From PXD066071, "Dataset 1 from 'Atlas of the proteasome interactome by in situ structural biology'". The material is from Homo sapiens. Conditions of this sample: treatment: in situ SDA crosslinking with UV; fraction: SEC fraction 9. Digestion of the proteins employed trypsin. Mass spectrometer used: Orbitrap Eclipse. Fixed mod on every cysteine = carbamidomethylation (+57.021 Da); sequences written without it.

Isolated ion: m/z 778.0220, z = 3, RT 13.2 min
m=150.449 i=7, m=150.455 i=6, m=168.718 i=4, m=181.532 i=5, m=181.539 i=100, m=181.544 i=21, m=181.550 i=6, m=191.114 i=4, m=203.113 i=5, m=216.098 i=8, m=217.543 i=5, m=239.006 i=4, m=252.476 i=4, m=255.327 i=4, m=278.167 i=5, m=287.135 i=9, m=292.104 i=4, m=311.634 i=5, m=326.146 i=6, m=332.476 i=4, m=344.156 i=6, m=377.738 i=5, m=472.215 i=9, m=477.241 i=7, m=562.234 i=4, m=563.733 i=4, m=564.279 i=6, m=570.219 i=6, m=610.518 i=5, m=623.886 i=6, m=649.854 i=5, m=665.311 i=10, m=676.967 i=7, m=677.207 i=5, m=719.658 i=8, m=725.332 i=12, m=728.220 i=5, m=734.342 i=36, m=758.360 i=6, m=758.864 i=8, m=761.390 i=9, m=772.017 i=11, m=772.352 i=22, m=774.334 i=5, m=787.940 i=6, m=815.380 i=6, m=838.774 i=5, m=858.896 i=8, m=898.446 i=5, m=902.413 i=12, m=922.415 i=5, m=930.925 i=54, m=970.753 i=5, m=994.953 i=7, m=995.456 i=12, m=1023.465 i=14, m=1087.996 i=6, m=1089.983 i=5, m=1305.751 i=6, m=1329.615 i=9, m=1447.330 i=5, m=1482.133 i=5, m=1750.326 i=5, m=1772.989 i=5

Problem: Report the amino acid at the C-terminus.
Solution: Arginine, i.e. R.

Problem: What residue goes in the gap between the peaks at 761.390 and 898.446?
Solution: Subtraction gives 137.056, which matches the residue mass of histidine (H) (137.059).

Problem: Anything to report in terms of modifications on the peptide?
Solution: No, none.

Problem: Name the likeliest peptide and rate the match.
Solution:
1. SAGAGQGSSNSVSDTGAHGVQGSSAR | confident, 99%

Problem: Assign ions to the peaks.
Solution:
mz,ion
216.098,b3+
287.135,b4+
326.146,b5-H2O+
344.156,b5+
472.215,b6+
477.241,y5+
564.279,y12++
665.311,y14++
725.332,y24+++
758.360,y16++
758.864,y16++ iso1
761.390,y8+
772.017,precursor-H2O+++
772.352,precursor-NH3+++
815.380,y17++
858.896,y18++
898.446,y9+
902.413,y19++
922.415,y20-NH3++
930.925,y20++
994.953,y21++
995.456,y21++ iso1
1023.465,y22++
1329.615,y14+